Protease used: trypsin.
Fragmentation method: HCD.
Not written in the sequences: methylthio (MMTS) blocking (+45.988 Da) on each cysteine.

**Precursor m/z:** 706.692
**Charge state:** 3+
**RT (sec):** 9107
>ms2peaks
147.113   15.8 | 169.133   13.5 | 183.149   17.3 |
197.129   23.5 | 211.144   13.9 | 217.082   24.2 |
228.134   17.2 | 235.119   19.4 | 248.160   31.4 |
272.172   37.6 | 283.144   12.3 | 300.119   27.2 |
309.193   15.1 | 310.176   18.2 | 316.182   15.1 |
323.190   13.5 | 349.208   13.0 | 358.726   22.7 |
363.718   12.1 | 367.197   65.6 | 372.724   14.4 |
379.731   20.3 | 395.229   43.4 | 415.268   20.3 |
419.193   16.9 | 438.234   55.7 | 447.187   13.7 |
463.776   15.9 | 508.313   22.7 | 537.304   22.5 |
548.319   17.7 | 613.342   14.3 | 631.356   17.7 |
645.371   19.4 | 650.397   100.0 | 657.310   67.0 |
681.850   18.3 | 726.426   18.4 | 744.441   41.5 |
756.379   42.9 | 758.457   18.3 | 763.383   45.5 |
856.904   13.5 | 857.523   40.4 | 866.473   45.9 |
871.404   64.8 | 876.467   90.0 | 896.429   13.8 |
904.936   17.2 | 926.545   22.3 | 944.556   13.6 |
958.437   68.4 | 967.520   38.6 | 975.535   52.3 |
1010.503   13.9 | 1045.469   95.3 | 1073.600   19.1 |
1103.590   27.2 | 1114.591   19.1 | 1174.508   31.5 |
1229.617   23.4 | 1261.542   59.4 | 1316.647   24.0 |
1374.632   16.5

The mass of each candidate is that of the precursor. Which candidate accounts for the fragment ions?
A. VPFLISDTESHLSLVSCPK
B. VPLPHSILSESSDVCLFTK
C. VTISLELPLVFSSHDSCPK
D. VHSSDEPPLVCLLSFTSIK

B
Matched b and y ions stand at 2 for A, 23 for B, 1 for C and 1 for D.

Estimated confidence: 0.99
Peak assignments:
147.113 → y(1)
169.133 → a(2)
183.149 → int(PL-28)
197.129 → b(2)
211.144 → int(PL)
217.082 → int(SE)
235.119 → int(PH)
248.160 → y(2)
316.182 → b(6)(2+)
363.718 → b(7)-18(2+)
372.724 → b(7)(2+)
395.229 → y(3)
463.776 → b(9)-18(2+)
508.313 → y(4)
537.304 → b(10)(2+)
548.319 → int(PHSIL)
613.342 → b(6)-18
631.356 → b(6)
645.371 → int(PLPHSI)
657.310 → y(5)
681.850 → b(13)(2+)
726.426 → b(7)-18
744.441 → b(7)
756.379 → y(6)
857.523 → b(8)
871.404 → y(7)
904.936 → y(16)(2+)
926.545 → b(9)-18
944.556 → b(9)
958.437 → y(8)
1045.469 → y(9)
1073.600 → b(10)
1174.508 → y(10)
1261.542 → y(11)
1374.632 → y(12)